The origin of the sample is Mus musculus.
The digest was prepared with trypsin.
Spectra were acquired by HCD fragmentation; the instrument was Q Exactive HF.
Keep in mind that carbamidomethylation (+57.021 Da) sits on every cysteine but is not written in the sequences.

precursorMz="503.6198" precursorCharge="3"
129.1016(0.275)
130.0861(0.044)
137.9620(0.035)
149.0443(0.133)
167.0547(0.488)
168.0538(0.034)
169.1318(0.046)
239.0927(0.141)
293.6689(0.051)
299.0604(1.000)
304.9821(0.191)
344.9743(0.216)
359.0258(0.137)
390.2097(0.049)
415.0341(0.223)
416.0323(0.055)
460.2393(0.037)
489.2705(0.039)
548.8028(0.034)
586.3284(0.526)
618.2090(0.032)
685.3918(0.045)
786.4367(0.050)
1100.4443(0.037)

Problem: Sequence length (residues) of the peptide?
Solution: Peptide length = 13 residues.

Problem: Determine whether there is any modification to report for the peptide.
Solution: No, none.

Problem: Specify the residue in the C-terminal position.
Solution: Arginine (R)

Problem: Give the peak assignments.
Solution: 390.2097 -> y_3 +QSR; 489.2705 -> y_4 +V; 586.3284 -> y_5 +P; 293.6689 -> y_5^2+; 685.3918 -> y_6 +V; 786.4367 -> y_7 +T; 129.1016 -> b_2^2+ +KK

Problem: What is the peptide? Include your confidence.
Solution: KKLESHTVPVQSR
P(correct): 99%
Alternatives: n/a

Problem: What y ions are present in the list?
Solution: y3, y4, y5, y6 and y7.

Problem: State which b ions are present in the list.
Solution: b2.

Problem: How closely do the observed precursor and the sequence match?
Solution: The deviation from the calculated m/z of 503.6230 is -6.3 ppm.